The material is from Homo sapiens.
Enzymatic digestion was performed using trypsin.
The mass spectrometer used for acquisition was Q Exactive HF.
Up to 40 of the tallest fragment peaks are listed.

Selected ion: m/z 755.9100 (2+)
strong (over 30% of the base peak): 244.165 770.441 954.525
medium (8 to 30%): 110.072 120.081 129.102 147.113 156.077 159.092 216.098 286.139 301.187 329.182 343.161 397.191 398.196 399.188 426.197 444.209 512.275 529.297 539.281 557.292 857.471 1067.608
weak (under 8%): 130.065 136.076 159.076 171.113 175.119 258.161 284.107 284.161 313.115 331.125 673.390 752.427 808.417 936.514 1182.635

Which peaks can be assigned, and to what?
m/z 147.11: y(1)
m/z 673.39: y(7)
m/z 770.44: y(8)
m/z 857.47: y(9)
m/z 954.53: y(10)
m/z 1067.61: y(11)
m/z 1182.64: y(12)
m/z 159.08: b(2)
m/z 216.10: b(3)
m/z 329.18: b(4)
m/z 444.21: b(5)
m/z 557.29: b(6)
m/z 129.10: y(1)-H2O
m/z 752.43: y(8)-H2O
m/z 936.51: y(10)-H2O
m/z 426.20: b(5)-H2O
m/z 539.28: b(6)-H2O
m/z 301.19: a(4)
m/z 529.30: a(6)
m/z 171.11: int(GL)
m/z 286.14: int(GLD)
m/z 343.16: int(GGLD)

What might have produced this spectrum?
#1 TGGLDLPSPPTGASLK (confidence 99%)

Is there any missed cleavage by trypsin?
Zero.